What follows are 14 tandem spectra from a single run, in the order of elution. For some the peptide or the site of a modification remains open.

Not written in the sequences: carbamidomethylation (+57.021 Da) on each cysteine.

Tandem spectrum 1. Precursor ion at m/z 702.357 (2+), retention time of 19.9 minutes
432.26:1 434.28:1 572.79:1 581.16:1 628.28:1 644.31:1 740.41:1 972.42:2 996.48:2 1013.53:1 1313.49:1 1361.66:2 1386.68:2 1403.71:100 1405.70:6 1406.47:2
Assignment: MEIQQINDTRR, about even, 60% / none of these, about even, 40%
Peak annotations: {"y3": 432.26, "y5-NH3": 644.31, "y8-NH3": 1013.53, "prec": 1403.71}

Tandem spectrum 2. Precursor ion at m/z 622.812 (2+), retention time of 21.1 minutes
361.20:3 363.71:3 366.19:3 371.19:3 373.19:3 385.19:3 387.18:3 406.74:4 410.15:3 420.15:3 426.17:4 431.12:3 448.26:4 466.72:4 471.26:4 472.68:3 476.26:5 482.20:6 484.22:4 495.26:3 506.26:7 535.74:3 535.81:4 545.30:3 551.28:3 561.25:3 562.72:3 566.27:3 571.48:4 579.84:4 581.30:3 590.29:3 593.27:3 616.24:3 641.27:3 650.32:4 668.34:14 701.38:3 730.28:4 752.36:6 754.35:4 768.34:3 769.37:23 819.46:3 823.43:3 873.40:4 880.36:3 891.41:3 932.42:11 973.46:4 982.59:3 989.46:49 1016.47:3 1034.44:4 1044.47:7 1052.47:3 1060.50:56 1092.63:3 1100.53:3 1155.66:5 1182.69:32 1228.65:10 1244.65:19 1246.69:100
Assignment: ALAGYTYQETK, highly likely, 90%
Peak annotations: {"y6": 769.37, "y6^2": 385.19, "y7^2": 466.72, "y8": 989.46, "y9": 1060.50}

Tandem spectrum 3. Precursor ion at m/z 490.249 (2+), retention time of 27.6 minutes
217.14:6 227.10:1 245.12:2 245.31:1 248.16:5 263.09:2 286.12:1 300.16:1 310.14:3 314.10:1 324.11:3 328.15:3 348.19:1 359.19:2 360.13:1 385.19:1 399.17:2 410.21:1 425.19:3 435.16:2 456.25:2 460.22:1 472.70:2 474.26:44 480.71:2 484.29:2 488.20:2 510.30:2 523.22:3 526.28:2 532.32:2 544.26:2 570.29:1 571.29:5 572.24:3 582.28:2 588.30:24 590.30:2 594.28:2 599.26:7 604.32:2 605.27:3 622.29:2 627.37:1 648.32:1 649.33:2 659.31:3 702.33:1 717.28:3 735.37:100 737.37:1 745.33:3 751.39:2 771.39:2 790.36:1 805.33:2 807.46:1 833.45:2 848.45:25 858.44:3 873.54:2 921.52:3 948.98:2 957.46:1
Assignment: MIFNPETK, almost certain, 99%
Peak annotations: {"y2": 248.16, "y4": 474.26, "y5": 588.30, "y6": 735.37, "y7": 848.45, "y3-H2O": 359.19, "y4-H2O": 456.25, "y5-H2O": 570.29, "a2": 217.14, "PE internal": 227.10, "PET-H2O internal": 310.14, "PET internal": 328.15}

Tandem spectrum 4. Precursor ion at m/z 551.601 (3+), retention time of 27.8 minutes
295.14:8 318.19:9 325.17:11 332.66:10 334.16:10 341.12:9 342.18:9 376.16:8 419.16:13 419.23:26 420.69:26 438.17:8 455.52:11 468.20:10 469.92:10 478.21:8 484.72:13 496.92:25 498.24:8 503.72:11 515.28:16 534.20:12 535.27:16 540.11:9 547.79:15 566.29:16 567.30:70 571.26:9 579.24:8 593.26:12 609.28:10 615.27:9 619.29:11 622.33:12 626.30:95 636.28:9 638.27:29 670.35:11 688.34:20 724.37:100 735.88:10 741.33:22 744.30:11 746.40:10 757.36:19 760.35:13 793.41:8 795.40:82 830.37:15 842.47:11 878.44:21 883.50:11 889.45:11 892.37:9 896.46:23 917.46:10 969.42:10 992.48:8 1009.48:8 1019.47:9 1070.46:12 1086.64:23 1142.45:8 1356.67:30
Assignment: FHVNQMTAGTFTGNK, almost certain, 99%
Peak annotations: {"y4": 419.23, "y5": 566.29, "y7": 724.37, "y8": 795.40, "y9": 896.46, "b4": 498.24, "b5": 626.30, "b6": 757.36, "y6-H2O^2": 325.17, "y9-H2O": 878.44, "y10-H2O": 1009.48, "b5-NH3": 609.28, "b7-H2O^2": 420.69, "b9-NH3": 969.42, "b9-H2O^2": 484.72, "b10-NH3": 1070.46, "VNQ internal": 342.18}

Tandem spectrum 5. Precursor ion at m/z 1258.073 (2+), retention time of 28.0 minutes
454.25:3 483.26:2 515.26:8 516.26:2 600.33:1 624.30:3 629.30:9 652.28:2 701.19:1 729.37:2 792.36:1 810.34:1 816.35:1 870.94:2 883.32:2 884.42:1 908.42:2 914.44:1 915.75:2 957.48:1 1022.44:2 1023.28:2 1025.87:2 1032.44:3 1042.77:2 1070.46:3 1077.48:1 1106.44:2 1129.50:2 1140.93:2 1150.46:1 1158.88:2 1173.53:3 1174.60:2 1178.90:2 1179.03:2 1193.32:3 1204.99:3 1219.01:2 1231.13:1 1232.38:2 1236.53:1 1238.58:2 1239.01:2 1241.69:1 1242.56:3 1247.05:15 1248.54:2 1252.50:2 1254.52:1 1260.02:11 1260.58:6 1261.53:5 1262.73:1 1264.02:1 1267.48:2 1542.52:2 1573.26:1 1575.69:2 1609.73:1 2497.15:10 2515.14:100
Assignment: SAVTIQESNTTEYANNYNPENR, highly likely, 90%
Peak annotations: {"y4": 515.26, "y5": 629.30, "y6": 792.36, "y17^2": 1022.44, "y19^2": 1129.50, "y20^2": 1179.03, "b6": 600.33, "b7": 729.37, "b15": 1609.73, "y10-H2O": 1236.53, "y18-NH3^2": 1070.46, "prec": 2515.14}

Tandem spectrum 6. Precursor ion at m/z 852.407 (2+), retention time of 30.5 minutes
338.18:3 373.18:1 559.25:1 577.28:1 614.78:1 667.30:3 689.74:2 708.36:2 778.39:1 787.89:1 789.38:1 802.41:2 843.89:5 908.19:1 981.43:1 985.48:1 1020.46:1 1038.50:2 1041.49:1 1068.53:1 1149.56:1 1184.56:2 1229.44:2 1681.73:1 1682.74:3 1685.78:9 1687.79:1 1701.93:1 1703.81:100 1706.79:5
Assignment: EKDFFGSGQQLEYR, highly likely, 90%
Peak annotations: {"y2": 338.18, "y5": 708.36, "y10": 1184.56, "y13^2": 787.89, "b3": 373.18, "b5": 667.30, "y9-NH3": 1020.46, "prec-NH3^2": 843.89, "prec": 1703.81}

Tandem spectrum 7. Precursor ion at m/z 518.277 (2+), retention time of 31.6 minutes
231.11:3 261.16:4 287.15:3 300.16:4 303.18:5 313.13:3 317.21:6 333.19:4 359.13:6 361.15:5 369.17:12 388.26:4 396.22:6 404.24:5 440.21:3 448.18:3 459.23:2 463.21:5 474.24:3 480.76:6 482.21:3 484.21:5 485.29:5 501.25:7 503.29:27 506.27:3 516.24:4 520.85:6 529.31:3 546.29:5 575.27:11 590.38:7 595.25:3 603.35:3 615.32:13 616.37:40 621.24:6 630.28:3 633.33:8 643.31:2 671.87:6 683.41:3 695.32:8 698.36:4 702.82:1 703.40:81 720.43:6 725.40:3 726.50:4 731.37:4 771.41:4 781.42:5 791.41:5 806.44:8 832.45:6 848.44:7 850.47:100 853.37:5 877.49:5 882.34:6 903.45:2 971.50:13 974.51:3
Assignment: GQFSLDAVAK, almost certain, 99%
Peak annotations: {"y3": 317.21, "y4": 388.26, "y5": 503.29, "y6": 616.37, "y7": 703.40, "y8": 850.47, "y8-H2O": 832.45, "y9-H2O^2": 480.76, "b5-NH3": 516.24, "b6-H2O": 630.28}

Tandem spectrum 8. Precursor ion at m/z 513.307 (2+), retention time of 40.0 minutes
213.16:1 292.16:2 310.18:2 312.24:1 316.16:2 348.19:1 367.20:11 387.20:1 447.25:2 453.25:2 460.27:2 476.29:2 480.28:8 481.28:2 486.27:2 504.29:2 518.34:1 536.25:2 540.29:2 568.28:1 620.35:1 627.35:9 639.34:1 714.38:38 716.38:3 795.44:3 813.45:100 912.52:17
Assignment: IVVSFIGYK, about even, 50% / LVVSFLGYK, about even, 50%
These differ only by I and L, which have the same mass.
Peak annotations for the first candidate: {"y2": 310.18, "y3": 367.20, "y4": 480.28, "y5": 627.35, "y6": 714.38, "y7": 813.45, "y8": 912.52, "b2": 213.16, "y7-H2O": 795.44}

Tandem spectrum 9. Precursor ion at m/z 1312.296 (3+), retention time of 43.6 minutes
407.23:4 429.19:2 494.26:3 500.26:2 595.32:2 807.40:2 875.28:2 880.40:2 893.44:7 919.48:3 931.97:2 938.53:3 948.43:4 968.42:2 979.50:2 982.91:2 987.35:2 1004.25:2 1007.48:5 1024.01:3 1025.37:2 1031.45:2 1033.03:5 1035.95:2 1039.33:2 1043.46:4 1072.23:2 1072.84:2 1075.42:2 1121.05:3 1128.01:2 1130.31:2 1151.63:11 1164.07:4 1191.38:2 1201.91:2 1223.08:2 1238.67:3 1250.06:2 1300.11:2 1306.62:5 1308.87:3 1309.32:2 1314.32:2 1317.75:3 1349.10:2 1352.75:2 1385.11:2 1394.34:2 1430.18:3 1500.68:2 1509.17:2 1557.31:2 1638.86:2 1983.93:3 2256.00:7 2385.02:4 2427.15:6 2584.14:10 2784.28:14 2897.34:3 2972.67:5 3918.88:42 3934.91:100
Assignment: TVNNAPNLLTLSISNQSANSGCSTGNLQANPSGGTSPYK, highly likely, 90%
Peak annotations: {"y3": 407.23, "y4": 494.26, "y5": 595.32, "y9": 893.44, "y10": 1007.48, "y19^2": 948.43, "y23^2": 1128.01, "y26": 2584.14, "y27^2": 1349.10, "y28": 2784.28, "y29": 2897.34, "b11": 1151.63, "b12": 1238.67, "b8-NH3": 807.40, "b24-H2O": 2427.15, "prec-NH3^3": 1306.62, "prec": 3934.91}

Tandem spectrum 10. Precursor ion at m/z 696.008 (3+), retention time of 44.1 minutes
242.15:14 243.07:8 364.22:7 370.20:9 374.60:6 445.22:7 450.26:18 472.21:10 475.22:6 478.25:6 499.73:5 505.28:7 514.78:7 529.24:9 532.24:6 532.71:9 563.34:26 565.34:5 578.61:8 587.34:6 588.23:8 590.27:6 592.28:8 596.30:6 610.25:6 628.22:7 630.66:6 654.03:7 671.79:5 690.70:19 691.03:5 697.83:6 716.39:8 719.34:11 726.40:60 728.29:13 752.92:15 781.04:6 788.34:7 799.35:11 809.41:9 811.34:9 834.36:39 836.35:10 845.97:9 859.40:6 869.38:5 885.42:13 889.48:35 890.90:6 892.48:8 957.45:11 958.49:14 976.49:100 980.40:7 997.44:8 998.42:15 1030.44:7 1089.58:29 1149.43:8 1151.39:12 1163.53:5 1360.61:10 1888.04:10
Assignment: LQQYGEDYLSYYITTTK, almost certain, 99%
Peak annotations: {"y4": 450.26, "y5": 563.34, "y6": 726.40, "y7": 889.48, "y8": 976.49, "y9": 1089.58, "b2": 242.15, "b6": 719.34, "b7": 834.36, "b11": 1360.61, "y8-H2O": 958.49, "b8-NH3": 980.40}

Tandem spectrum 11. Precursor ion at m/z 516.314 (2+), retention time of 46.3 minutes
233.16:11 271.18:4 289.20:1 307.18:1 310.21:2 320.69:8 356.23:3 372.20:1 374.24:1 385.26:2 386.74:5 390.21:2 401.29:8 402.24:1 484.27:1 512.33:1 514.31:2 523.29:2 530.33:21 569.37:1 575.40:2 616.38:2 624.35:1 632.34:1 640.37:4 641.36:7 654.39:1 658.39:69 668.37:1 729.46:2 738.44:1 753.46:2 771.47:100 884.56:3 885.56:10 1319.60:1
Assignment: FLIQEIIR, almost certain, 99%
Peak annotations: {"y3": 401.29, "y4": 530.33, "y5": 658.39, "y6": 771.47, "y7": 884.56, "b3": 374.24, "y2-NH3": 271.18, "y5-H2O": 640.37, "y5-NH3": 641.36, "y5-H2O^2": 320.69, "y6-H2O": 753.46, "b3-H2O": 356.23, "a2": 233.16}

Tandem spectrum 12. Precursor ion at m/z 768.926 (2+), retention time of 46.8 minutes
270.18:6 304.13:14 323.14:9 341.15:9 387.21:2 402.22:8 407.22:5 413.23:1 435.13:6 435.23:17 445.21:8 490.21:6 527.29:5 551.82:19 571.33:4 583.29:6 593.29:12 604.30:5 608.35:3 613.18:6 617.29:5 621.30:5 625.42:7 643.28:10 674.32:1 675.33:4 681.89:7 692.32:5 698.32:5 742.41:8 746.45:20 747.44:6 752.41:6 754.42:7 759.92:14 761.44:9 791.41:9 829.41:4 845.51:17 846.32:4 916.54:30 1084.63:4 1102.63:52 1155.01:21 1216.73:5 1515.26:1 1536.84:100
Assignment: SSFLWAVEQTLKK, almost certain, 99%
Peak annotations: {"y6": 746.45, "y7": 845.51, "y8": 916.54, "y9": 1102.63, "y9^2": 551.82, "y10^2": 608.35, "y11^2": 681.89, "b4": 435.23, "b5": 621.30, "b7": 791.41, "y9-H2O": 1084.63, "b3-H2O": 304.13, "b6-H2O": 674.32, "prec-H2O^2": 759.92}

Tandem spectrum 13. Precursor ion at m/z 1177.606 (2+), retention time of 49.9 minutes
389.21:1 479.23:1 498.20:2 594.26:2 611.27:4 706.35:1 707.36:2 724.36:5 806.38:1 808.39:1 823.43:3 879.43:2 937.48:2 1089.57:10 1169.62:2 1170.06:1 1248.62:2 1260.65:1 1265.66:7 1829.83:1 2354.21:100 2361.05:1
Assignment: DPNGNIIVNSAGIPLATNGFDVR, highly likely, 90%
Peak annotations: {"y3": 389.21, "y6": 707.36, "y7": 808.39, "y8": 879.43, "y10": 1089.57, "b5": 498.20, "b6": 611.27, "b7": 724.36, "b8": 823.43, "b9": 937.48, "b13": 1265.66, "b6-NH3": 594.26, "b7-H2O": 706.35, "b13-NH3": 1248.62, "prec": 2354.21}

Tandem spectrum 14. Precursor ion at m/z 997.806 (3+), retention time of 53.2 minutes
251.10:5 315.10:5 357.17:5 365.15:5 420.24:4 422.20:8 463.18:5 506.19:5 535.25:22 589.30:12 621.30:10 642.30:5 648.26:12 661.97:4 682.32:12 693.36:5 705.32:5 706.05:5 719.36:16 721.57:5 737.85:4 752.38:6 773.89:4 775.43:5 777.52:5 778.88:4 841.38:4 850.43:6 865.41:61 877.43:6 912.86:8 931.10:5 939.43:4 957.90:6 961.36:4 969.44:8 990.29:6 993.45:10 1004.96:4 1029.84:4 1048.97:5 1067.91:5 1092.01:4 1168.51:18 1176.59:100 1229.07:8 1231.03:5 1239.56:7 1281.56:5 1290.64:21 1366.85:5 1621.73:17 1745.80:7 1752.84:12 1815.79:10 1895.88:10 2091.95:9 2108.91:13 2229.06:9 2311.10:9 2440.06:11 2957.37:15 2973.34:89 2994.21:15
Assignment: NSYGIFESAGAAAAEDFNPTLGDNDFGIK, highly likely, 90%
Peak annotations: {"y6": 693.36, "y8": 865.41, "y11": 1176.59, "y12": 1290.64, "y13^2": 719.36, "y15^2": 841.38, "y16": 1752.84, "y24^2": 1229.07, "b3": 365.15, "b5": 535.25, "b6": 682.32, "b9": 969.44, "b12": 1168.51, "b13": 1239.56, "b18": 1815.79, "y18-NH3^2": 939.43, "y24-NH3": 2440.06, "SY internal": 251.10, "EDFN internal": 506.19}

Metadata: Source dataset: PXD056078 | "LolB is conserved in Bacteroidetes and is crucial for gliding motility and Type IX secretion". The sample was sourced from Flavobacterium johnsoniae. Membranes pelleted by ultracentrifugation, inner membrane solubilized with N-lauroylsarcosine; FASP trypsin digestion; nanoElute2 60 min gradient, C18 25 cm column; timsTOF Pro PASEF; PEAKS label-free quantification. For digestion, trypsin was used. Tandem mass spectra were obtained on timsTOF Pro.